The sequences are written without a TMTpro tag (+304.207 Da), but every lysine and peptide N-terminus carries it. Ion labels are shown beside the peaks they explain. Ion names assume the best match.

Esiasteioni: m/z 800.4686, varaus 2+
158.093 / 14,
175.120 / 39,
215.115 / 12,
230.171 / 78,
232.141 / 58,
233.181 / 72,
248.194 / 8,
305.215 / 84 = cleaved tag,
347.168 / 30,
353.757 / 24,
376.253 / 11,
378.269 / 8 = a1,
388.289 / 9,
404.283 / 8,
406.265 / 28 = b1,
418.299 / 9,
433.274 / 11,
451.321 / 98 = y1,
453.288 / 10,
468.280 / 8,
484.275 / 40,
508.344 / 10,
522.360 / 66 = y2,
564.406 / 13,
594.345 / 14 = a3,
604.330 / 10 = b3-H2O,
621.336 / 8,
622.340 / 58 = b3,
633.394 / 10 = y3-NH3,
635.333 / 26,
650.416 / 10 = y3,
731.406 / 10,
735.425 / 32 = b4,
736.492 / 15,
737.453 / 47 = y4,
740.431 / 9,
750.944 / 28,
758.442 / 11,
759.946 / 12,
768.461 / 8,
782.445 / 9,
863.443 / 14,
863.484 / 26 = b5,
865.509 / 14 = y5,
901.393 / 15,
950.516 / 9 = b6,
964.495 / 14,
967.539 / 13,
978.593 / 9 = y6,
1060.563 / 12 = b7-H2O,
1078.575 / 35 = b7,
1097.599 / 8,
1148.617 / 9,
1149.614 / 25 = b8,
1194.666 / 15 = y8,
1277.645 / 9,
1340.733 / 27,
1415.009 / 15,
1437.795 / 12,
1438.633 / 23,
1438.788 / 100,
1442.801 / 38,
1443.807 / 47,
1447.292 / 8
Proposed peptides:
  TSEIQSQAK, probability 99%
Modified residues: only the fixed ones; Monoisotopic mass: 1598.9125 Da; Explained intensity: 39%; Species: Mus musculus

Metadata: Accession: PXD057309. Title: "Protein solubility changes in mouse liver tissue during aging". Sample organism: Mus musculus. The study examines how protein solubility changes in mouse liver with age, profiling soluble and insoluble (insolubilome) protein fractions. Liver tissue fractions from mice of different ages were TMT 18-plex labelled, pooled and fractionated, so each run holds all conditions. Sample details: run type: fraction series; material: liver; fraction: 31. Proteins were subjected to digestion with trypsin. Acquisition details: instrument Orbitrap Exploris 480, fragmentation HCD.